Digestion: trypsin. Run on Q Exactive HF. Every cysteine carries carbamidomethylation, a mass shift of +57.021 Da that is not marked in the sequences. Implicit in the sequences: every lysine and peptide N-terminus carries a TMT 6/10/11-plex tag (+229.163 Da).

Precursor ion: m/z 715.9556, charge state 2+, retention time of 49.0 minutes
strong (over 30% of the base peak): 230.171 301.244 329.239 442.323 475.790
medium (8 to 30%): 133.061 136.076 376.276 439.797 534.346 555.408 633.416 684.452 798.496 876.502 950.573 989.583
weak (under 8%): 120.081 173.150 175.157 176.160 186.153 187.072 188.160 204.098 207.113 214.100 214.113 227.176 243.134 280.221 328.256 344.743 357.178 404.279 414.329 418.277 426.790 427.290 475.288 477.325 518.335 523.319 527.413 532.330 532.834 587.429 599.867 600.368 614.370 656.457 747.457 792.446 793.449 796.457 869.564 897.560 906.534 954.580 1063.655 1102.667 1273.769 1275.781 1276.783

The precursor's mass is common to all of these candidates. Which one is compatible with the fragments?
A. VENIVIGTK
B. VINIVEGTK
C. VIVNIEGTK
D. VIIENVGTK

The peptide is VIIENVGTK (D).

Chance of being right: 99%
Peak labels: 227.176 (internal II); 230.171 (whole tag); 243.134 (internal IE); 301.244 (a1); 329.239 (b1); 357.178 (internal IEN); 376.276 (y1); 414.329 (a2); 442.323 (b2); 477.325 (y2); 527.413 (a3); 534.346 (y3); 555.408 (b3); 633.416 (y4); 656.457 (a4); 684.452 (b4); 747.457 (y5); 798.496 (b5); 869.564 (a6); 876.502 (y6); 897.560 (b6); 954.580 (b7); 989.583 (y7); 1102.667 (y8)